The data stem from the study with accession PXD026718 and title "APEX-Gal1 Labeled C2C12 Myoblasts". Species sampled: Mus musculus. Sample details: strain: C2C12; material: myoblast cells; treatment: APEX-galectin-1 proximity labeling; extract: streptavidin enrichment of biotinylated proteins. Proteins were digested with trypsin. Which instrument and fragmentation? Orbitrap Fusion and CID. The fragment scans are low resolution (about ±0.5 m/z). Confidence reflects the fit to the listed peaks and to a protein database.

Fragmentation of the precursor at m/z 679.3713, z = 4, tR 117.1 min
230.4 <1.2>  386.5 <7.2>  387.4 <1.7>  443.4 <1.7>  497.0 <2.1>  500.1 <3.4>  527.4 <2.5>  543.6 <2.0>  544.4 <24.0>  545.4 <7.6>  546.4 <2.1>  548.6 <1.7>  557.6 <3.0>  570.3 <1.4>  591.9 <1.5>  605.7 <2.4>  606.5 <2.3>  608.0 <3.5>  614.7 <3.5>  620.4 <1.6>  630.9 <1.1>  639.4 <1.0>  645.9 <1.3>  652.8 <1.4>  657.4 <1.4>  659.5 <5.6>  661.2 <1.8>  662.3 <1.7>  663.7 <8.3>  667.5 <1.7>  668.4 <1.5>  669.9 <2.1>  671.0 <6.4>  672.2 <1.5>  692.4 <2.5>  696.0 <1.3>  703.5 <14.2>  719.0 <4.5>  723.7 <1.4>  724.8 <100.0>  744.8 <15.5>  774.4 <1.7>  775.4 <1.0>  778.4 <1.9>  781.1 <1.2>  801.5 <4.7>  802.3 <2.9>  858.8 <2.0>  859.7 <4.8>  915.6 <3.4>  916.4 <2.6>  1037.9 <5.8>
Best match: WK[+229.1629]PPM[+15.9949]IDNPNYQGIWK[+229.1629]PR
Reliability: likely
Other contenders: WK[+229.1629]P[+15.9949]PMIDNPNYQGIWK[+229.1629]PR (long shot); WK[+229.1629]PP[+15.9949]MIDNPNYQGIWK[+229.1629]PR (long shot)
From protein: Calnexin (Canx, P35564); Position in protein: 384-401; Protein's organism: Mus musculus
Labelled peaks (best match):
m/z 744.8: y10 2+
m/z 915.6: y13 2+
m/z 1037.9: y15 2+
m/z 724.8: y16 3+
m/z 544.4: b2
m/z 527.4: b2-NH3
m/z 545.4: b2 13C